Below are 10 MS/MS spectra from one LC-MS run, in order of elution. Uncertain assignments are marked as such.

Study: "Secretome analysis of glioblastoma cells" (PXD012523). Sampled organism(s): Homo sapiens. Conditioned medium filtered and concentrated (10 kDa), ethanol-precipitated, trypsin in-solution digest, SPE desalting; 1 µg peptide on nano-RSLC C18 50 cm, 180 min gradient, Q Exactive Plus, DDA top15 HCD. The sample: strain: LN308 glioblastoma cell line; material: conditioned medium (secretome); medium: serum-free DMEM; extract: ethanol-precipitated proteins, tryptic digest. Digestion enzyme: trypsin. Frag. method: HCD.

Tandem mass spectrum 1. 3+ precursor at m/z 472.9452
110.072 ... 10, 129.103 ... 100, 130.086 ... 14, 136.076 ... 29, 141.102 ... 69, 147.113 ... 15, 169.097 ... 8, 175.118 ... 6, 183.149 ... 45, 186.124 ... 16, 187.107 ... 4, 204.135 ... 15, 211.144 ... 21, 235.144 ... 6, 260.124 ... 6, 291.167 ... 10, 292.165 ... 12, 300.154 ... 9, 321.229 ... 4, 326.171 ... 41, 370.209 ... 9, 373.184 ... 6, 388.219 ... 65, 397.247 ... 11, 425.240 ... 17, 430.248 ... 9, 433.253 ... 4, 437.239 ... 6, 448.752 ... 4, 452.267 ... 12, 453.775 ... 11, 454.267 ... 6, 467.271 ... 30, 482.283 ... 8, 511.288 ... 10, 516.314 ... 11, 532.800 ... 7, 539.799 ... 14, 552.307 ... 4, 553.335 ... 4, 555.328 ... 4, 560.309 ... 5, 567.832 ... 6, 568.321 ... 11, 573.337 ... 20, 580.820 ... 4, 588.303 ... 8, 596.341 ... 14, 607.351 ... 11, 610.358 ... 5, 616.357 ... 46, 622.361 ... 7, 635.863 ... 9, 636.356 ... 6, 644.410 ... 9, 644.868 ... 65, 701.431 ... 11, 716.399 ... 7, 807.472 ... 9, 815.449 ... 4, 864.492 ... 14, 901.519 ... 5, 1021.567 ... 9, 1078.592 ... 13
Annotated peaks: 129.103 y1-H2O, 388.219 y4, 644.868 y11++, 183.149 PL-CO internal, 326.171 PLD internal, 467.271 precursor-NH3+++, 136.076 Imm-Y, 211.144 PL internal, 573.337 y5, 425.240 PLDV internal, 186.124 y2-H2O, 204.135 y2, 147.113 y1, 596.341 y10++, 539.799 y9++, 864.492 y7, 130.086 y1-NH3, 1078.592 y9, 292.165 YK internal, 701.431 y6, 607.351 b10++, 291.167 y3, 635.863 b11++, 430.248 y11+++, 370.209 y4-H2O, 588.303 PLDVY internal, 482.283 y8++, 716.399 b6, 437.239 b4-NH3, 636.356 y11-NH3++, 454.267 b4, 555.328 y5-H2O, 321.229 b3-H2O, 187.107 y2-NH3, 553.335 b5
Proposed peptide: KPLDVYKK[Carbamidomethyl]PSGK - tentative, 55%; alternatively KPLDVYK[Carbamidomethyl]KPSGK - speculative, 15%
Observed mass: 1415.814 Da

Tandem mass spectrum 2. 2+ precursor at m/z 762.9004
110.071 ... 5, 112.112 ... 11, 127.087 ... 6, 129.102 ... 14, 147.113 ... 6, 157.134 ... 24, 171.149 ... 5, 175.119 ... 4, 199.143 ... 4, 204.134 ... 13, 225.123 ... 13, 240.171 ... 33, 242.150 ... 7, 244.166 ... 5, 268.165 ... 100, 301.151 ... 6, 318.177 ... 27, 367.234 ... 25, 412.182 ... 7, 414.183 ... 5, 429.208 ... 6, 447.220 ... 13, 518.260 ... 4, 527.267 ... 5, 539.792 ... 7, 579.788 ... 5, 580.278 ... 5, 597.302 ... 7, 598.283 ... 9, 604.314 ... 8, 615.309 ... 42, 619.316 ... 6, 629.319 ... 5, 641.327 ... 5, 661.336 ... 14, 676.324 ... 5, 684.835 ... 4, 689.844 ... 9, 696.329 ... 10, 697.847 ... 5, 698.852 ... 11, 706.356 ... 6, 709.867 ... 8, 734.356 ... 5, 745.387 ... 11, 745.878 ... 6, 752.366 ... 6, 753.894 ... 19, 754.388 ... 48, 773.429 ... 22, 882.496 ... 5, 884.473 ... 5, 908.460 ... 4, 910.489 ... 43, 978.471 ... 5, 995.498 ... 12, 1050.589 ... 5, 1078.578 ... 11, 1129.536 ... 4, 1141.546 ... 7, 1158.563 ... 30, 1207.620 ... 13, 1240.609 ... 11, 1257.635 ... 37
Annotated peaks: 268.165 b2, 754.388 precursor-NH3++, 910.489 b7, 615.309 y6, 1257.635 y11, 240.171 a2, 1158.563 y10, 318.177 y3, 367.234 b3, 773.429 b6, 753.894 precursor-H2O++, 661.336 b11++, 129.102 y1-H2O, 447.220 y4, 1207.620 b10, 204.134 y2, 995.498 y9, 112.112 a1, 1240.609 y11-NH3, 1078.578 b9, 598.283 y6-NH3, 689.844 b12++, 604.314 b10++, 539.792 b9++, 597.302 y6-H2O, 412.182 PAEN internal, 1141.546 y10-NH3, 752.366 y7, 147.113 y1, 301.151 y3-NH3, 429.208 y4-H2O, 882.496 a7, 579.788 y10++, 629.319 y11++, 734.356 y7-H2O, 110.071 Imm-H, 1050.589 a9, 978.471 y9-NH3, 518.260 y5, 908.460 y8, 684.835 y12-NH3++
Proposed peptide: [Delta:H(2)C(2)]-IQVYSRHPAENGK - good, 85%
Calculated monoisotopic mass: 1523.7845 Da
Matched intensity: 80%
Bonds covered: 11 of 12
Observed mass: 1523.786 Da

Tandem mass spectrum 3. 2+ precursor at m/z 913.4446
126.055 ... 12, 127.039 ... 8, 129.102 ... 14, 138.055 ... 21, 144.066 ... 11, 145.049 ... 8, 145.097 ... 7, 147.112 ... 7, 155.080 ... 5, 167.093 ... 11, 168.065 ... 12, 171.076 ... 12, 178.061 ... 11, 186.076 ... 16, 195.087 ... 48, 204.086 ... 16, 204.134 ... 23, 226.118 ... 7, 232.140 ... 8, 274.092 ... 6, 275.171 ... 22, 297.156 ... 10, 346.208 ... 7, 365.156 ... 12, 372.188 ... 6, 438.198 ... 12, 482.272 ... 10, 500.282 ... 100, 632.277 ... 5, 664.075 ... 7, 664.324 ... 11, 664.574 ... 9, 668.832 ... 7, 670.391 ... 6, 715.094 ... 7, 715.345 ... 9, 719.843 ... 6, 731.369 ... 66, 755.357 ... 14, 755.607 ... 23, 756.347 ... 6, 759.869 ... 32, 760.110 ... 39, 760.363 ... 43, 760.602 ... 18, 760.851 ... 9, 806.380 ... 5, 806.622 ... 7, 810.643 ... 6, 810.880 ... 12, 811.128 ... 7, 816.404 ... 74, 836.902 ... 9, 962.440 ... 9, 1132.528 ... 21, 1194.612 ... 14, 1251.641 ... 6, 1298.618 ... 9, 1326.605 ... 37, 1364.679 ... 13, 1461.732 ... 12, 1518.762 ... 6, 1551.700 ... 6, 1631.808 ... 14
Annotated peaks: 500.282 y6, 816.404 y18++, 731.369 y16++, 195.087 b2, 1326.605 b14, 204.134 y2, 275.171 y3, 1631.808 y18, 1194.612 y13, 129.102 y1-H2O, 1364.679 y15, 171.076 P[Oxidation]G internal, 365.156 b4, 438.198 P[Oxidation]GPP[Oxidation]G internal, 1461.732 y16, 167.093 a2, 297.156 PGAA internal, 1298.618 a14, 226.118 PGA internal, 346.208 y4, 147.112 y1, 670.391 y8, 1518.762 y17, 1251.641 y14, 632.277 b7, 155.080 GP internal
Proposed peptide: GHP[Oxidation]GPP[Oxidation]GPP[Oxidation]GEQGLPGAAGK - fair, 70%
Observed mass: 1824.875 Da

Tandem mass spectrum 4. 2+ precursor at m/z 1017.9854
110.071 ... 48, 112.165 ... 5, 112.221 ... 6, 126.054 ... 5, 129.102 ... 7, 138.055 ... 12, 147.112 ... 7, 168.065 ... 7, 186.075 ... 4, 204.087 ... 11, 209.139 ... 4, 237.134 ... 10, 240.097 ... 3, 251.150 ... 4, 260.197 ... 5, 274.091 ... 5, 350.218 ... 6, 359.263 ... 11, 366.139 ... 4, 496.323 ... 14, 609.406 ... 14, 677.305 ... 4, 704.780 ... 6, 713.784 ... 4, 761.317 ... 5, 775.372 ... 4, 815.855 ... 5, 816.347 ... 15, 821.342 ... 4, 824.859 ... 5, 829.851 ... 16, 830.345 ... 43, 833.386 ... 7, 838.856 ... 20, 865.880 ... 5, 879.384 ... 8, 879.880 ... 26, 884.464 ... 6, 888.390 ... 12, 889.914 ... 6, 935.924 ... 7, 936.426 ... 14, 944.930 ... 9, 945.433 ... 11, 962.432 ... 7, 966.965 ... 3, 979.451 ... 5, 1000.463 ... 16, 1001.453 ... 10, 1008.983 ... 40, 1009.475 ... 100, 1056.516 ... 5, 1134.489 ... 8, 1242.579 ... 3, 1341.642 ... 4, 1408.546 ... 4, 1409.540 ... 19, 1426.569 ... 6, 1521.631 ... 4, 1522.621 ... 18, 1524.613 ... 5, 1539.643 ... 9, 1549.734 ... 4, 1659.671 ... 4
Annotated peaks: 1009.475 precursor-NH3++, 110.071 Imm-H, 830.345 b14-NH3++, 1008.983 precursor-H2O++, 879.880 b15-NH3++, 838.856 b14++, 1409.540 b12-NH3, 1522.621 b13-NH3, 829.851 b14-H2O++, 609.406 y5, 936.426 b16-NH3++, 496.323 y4, 888.390 b15++, 945.433 y16-NH3++, 359.263 y3, 237.134 HV internal, 1539.643 b13, 944.930 b16++, 879.384 b15-H2O++, 147.112 y1, 129.102 y1-H2O, 962.432 b8-NH3, 935.924 b16-H2O++, 350.218 IHV internal, 704.780 b12-H2O++, 1426.569 b12, 884.464 y7, 260.197 y2, 1056.516 y9, 761.317 b13-H2O++, 979.451 b8, 1408.546 b12-H2O, 775.372 y13++, 251.150 IH internal, 209.139 HV-CO internal, 1549.734 y13, 1521.631 b13-H2O, 1659.671 b14-NH3, 1341.642 y11, 713.784 b12++, 240.097 b2-NH3, 1242.579 y10
Proposed peptide: QQTQHAVE[Carbamidomethyl]GDC[Carbamidomethyl]DIHVLK - tentative, 60%; alternatively QQTQH[Carbamidomethyl]AVEGDC[Carbamidomethyl]DIHVLK - speculative, 15%
Observed mass: 2033.956 Da

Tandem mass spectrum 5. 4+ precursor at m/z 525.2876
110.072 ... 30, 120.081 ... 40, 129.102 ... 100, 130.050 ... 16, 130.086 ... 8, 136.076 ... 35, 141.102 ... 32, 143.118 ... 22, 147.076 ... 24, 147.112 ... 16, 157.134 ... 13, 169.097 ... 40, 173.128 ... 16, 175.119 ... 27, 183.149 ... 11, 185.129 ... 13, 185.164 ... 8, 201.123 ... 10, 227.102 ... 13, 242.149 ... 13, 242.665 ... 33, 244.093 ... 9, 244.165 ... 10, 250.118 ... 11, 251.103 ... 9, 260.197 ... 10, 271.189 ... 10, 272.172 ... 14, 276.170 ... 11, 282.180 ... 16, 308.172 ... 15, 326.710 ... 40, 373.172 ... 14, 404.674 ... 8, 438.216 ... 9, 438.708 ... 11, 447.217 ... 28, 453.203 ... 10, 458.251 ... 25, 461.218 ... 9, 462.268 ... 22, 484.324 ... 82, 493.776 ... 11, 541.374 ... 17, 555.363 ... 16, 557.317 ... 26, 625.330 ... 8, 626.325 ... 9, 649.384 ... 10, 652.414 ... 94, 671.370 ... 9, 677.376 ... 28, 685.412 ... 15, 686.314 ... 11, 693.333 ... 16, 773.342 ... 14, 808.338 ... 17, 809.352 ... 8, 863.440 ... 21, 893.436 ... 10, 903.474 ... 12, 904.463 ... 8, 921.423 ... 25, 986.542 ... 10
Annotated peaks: 136.076 Imm-Y, 110.072 Imm-H, 175.119 y1, 557.317 y4, 458.251 y3, 685.412 y5, 272.172 y2, 493.776 y8++, 986.542 y8, 671.370 y11++
Proposed peptide: GYKH[Carbamidomethyl]TLNQIDSVKVWPR - speculative, 25%; alternatively GYK[Carbamidomethyl]HTLNQIDSVKVWPR - speculative, 5%; alternatively [Carbamidomethyl]-GYKHTLNQIDSVKVWPR - speculative, 5%
Observed mass: 2097.121 Da

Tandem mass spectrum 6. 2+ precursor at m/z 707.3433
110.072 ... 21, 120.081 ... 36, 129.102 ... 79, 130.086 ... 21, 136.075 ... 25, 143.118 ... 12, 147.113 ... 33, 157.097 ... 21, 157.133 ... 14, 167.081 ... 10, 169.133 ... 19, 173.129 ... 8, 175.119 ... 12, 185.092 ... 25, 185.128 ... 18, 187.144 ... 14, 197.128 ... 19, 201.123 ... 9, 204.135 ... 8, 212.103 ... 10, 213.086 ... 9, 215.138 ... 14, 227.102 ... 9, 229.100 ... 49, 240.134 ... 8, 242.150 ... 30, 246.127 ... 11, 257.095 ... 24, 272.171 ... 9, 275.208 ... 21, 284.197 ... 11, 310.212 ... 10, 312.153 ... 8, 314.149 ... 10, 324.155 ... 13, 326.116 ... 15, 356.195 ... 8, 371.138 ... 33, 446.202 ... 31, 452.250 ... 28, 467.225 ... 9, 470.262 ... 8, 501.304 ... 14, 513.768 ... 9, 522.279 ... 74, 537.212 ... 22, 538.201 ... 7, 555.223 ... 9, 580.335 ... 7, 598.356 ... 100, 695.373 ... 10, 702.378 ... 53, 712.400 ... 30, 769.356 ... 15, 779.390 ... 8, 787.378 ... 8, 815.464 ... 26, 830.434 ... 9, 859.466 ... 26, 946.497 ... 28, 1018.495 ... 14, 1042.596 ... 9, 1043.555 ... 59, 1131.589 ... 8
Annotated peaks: 598.356 y5, 129.102 y1-H2O, 522.279 y9++, 1043.555 y9, 120.081 Imm-F, 147.113 y1, 371.138 b3, 446.202 PSFN internal, 712.400 y6, 452.250 PPEK internal, 946.497 y8, 859.466 y7, 185.092 PS internal, 537.212 b5-H2O, 275.208 y2, 130.086 y1-NH3, 157.097 PS-CO internal, 501.304 y4, 324.155 PPE internal, 246.127 a2, 167.081 PS-H2O internal, 695.373 y6-NH3, 212.103 NP internal, 555.223 b5, 513.768 y9-NH3++, 227.102 PE internal, 538.201 b5-NH3
Proposed peptide: C[Carbamidomethyl]LN[Ammonia-loss]PSFNPPEKK - tentative, 55%
Observed mass: 1412.672 Da

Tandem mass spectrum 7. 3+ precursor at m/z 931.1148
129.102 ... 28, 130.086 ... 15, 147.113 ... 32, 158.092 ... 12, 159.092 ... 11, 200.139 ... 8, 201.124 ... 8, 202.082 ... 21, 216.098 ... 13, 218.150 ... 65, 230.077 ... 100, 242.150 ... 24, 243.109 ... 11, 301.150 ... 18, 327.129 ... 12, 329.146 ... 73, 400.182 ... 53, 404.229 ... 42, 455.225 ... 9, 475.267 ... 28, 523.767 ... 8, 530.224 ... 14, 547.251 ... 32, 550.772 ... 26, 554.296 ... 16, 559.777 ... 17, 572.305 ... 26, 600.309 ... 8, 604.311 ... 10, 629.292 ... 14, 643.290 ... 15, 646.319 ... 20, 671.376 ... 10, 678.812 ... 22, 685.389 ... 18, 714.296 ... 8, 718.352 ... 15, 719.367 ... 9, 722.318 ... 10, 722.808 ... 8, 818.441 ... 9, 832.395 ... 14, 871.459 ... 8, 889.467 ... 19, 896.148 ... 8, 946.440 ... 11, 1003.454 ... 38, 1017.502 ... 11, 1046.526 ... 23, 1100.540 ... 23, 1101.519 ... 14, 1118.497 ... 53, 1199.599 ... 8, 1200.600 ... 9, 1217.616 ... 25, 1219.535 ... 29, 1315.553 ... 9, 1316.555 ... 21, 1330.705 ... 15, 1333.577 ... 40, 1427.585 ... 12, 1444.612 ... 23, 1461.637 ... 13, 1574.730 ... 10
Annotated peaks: 230.077 b2, 329.146 b3, 218.150 y2, 1118.497 y10, 400.182 b4, 404.229 y3, 1333.577 y12, 1003.454 y9, 147.113 y1, 547.251 b5, 1219.535 y11, 129.102 y1-H2O, 475.267 y4, 550.772 b10-H2O++, 1217.616 b11, 242.150 IQ internal, 1100.540 b10-H2O, 1444.612 y13-NH3, 202.082 a2, 1316.555 y12-NH3, 646.319 b6, 301.150 a3, 559.777 b10++, 718.352 y6, 130.086 y1-NH3, 1330.705 b12, 832.395 y7, 1101.519 b10-NH3, 1461.637 y13, 216.098 NT internal, 1017.502 b9, 946.440 y8, 159.092 Imm-W, 243.109 QN internal, 1574.730 y14, 604.311 y5, 722.318 y13-H2O++, 1200.600 b11-NH3, 600.309 b11-H2O++, 722.808 y13-NH3++, 201.124 y2-NH3, 1199.599 b11-H2O, 200.139 y2-H2O
Proposed peptide: [Carbamidomethyl]-GDVAFVKDQTVIQNTDGNNNEAWAK - fair, 70%
Observed mass: 2790.323 Da

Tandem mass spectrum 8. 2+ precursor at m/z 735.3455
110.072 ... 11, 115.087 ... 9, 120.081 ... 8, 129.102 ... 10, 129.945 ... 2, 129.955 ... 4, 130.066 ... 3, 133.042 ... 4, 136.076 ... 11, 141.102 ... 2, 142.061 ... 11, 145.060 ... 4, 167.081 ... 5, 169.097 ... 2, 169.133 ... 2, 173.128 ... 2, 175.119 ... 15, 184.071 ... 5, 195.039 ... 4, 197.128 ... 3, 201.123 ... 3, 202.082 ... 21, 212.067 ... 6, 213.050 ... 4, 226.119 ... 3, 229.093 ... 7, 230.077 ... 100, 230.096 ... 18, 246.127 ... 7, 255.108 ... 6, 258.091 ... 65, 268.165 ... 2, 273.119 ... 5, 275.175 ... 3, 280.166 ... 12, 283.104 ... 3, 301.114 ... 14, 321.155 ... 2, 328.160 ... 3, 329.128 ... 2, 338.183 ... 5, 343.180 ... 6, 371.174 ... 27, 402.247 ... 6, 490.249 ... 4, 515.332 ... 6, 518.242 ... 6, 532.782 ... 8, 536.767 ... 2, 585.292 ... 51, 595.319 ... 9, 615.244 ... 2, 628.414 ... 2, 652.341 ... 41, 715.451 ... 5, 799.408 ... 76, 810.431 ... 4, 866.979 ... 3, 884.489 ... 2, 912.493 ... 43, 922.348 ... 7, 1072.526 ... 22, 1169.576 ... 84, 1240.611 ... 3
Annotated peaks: 230.077 b2, 1169.576 y10, 799.408 y7, 258.091 PC[Carbamidomethyl] internal, 585.292 y10++, 912.493 y8, 652.341 y6, 371.174 PC[Carbamidomethyl]I internal, 1072.526 y9, 202.082 a2, 230.096 PC[Carbamidomethyl]-CO internal, 175.119 y1, 301.114 b3, 136.076 Imm-Y, 595.319 y5, 120.081 Imm-F, 518.242 PC[Carbamidomethyl]IF internal, 212.067 b2-H2O, 273.119 a3, 338.183 y2, 133.042 Imm-C(cam), 145.060 a1, 1240.611 y11, 201.123 TV internal, 226.119 GAP internal, 283.104 b3-H2O, 329.128 APC[Carbamidomethyl] internal, 536.767 y9++, 141.102 AP-CO internal, 173.128 TV-CO internal, 169.097 AP internal, 321.155 y2-NH3
Proposed peptide: [Carbamidomethyl]-DGAPC[Carbamidomethyl]IFGGTVYR - tentative, 55%; alternatively D[Carbamidomethyl]GAPC[Carbamidomethyl]IFGGTVYR - speculative, 10%
Observed mass: 1468.676 Da

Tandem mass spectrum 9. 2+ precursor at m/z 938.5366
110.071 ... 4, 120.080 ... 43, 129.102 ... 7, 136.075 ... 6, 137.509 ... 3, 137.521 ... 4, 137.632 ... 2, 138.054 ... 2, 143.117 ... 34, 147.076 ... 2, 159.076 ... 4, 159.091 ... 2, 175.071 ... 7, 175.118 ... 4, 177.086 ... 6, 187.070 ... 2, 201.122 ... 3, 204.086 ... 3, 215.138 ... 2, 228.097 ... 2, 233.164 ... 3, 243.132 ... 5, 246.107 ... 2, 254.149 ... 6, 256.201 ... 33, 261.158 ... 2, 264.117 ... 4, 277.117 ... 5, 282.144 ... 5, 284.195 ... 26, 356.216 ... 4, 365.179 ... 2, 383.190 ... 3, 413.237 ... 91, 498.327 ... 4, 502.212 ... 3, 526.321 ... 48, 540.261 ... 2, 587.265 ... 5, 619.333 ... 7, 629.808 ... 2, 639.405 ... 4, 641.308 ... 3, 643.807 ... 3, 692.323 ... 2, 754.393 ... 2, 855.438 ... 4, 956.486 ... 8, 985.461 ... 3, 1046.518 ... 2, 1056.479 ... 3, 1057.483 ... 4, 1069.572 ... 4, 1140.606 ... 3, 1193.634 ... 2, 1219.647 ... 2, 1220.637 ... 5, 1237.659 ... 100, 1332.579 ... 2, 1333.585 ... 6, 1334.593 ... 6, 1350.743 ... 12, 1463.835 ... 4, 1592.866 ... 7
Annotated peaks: 1237.659 y11, 413.237 b3, 526.321 b4, 143.117 a1, 256.201 a2, 284.195 b2, 1350.743 y12, 956.486 y8, 619.333 y11++, 1592.866 y14, 1220.637 y11-NH3, 243.132 LE internal, 1463.835 y13, 639.405 b5, 110.071 Imm-H, 855.438 y7, 498.327 a4, 356.216 LEL internal, 1069.572 y9, 175.118 y1, 641.308 y5, 1140.606 y10, 215.138 LT internal, 1219.647 y11-H2O, 540.261 y4, 754.393 y6
Proposed peptide: [Carbamidomethyl]-ILELLPALTTLTNHNR - fair, 75%
Observed mass: 1875.059 Da

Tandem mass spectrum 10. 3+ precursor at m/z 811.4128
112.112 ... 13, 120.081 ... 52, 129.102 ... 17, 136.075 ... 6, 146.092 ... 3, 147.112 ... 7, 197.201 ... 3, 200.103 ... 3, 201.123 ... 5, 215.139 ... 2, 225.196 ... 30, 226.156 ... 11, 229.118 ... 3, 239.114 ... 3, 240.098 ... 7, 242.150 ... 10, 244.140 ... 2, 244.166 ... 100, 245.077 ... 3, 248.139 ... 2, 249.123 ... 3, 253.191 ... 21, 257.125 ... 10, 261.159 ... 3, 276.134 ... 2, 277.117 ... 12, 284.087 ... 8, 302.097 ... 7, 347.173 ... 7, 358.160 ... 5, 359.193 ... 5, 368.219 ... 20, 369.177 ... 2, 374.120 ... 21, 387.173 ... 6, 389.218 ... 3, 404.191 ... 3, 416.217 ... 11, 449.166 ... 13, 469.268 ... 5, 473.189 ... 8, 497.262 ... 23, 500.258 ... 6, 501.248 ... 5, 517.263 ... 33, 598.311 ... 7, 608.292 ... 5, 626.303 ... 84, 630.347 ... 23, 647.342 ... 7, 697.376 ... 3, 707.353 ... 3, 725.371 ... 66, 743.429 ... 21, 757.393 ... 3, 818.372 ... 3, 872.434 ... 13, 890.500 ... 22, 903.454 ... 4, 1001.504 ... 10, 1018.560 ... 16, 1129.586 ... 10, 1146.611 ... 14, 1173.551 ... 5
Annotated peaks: 244.166 y2, 626.303 b5, 725.371 b6, 120.081 Imm-F, 517.263 y5, 225.196 a2, 497.262 b4, 630.347 y6, 890.500 y8, 253.191 b2, 374.120 DEE internal, 743.429 y7, 368.219 b3, 129.102 y1-H2O, 1018.560 y9, 1146.611 y10, 872.434 b7, 112.112 a1, 449.166 FEGD internal, 277.117 FE internal, 416.217 y4, 226.156 y2-H2O, 257.125 QQ internal, 1129.586 y10-NH3, 242.150 IQ internal, 284.087 EGD-H2O internal, 473.189 DEEV internal, 147.112 y1, 302.097 EGD internal, 598.311 a5, 469.268 a4, 359.193 y3, 201.123 LD-CO internal, 608.292 b5-H2O, 358.160 LDE internal, 249.123 FE-CO internal, 261.159 FL internal, 697.376 a6, 245.077 DE internal, 229.118 LD internal, 404.191 QQF internal, 389.218 QFL internal, 215.139 IT internal, 276.134 QF internal, 248.139 QF-CO internal
Proposed peptide: [Delta:H(2)C(2)]-ILDEEVFEGDIQQFLITGDPK - good, 90%
Calculated monoisotopic mass: 2431.2159 Da
Matched intensity: 90%
Bonds covered: 16 of 20
Observed mass: 2431.217 Da